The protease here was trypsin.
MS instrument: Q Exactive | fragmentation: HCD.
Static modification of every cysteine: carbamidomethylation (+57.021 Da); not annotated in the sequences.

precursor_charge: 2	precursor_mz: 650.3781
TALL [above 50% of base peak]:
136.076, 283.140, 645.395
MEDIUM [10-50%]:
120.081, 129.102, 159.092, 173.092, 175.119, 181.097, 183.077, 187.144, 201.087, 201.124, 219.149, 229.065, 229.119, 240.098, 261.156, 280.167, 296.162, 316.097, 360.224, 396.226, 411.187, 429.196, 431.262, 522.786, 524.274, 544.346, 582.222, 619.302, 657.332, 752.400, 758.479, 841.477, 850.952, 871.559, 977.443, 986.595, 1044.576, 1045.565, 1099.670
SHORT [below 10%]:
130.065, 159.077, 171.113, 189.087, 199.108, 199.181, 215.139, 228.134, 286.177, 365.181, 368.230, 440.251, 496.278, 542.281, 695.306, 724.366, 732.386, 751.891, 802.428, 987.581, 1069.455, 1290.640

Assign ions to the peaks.
y2 261.156
y3 360.224
y4 431.262
y5 544.346
y6 645.395
y7 758.479
y8 871.559
y9 986.595
y10 1099.670
b2 201.087
b4 429.196
b5 542.281
y1-18 129.102
b2-18 183.077
b3-18 296.162
b4-18 411.187
b5-18 524.274
a2 173.092
a3 286.177

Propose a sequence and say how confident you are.
EALDLITIAVNK (firm)

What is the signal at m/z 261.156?
What appears at m/z 261.156 is y2, namely the last 2 residues (NK), charge 1+.

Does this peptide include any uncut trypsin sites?
None present.

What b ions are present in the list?
b2, b4 and b5.